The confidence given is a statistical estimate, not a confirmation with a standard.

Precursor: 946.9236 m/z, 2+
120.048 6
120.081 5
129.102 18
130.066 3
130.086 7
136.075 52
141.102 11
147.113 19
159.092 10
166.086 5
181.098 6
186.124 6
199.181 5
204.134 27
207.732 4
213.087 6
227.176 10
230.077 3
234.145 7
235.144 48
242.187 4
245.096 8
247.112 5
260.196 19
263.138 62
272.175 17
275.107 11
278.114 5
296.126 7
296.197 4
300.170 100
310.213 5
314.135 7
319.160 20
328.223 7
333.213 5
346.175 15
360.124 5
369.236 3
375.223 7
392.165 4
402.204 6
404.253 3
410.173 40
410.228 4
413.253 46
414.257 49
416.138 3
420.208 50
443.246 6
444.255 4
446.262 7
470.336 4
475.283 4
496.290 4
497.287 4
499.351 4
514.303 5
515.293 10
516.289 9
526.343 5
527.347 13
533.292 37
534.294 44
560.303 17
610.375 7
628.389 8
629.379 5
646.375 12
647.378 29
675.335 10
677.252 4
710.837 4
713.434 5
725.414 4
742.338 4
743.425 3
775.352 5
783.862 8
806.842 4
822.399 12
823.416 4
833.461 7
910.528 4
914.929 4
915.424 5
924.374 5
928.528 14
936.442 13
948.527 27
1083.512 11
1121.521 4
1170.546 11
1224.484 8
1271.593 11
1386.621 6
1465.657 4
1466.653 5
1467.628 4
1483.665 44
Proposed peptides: {"YVM[+15.9949]PDTSFNFDNADLK": "99%"}
Mass error: +1.5 ppm
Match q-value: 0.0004
Stretches of unproven order: Y1-V2
Interpreted peaks: 147.113 (y1), 260.196 (y2), 375.223 (y3), 446.262 (y4), 560.303 (y5), 675.335 (y6), 822.399 (y7), 936.442 (y8), 1083.512 (y9), 1170.546 (y10), 1271.593 (y11), 1386.621 (y12), 1483.665 (y13), 742.338 (y13 2+), 263.138 (b2), 410.173 (b3), 129.102 (y1-H2O), 130.086 (y1-NH3), 242.187 (y2-H2O), 1465.657 (y13-H2O), 1466.653 (y13-NH3), 806.842 (y14-H2O 2+), 346.175 (b3-CH4SO), 392.165 (b3-H2O), 235.144 (a2), 914.929 (precursor-CH4SO 2+), 296.126 (int PDT-H2O), 314.135 (int PDT), 360.124 (int M[+15.9949]PD), 416.138 (int DNAD), 120.081 (immonium F), 136.075 (immonium Y), 915.424 (precursor-CH4SO 2+ isotope)

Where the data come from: Digest: trypsin. Instrument: Q Exactive (fragmentation by HCD).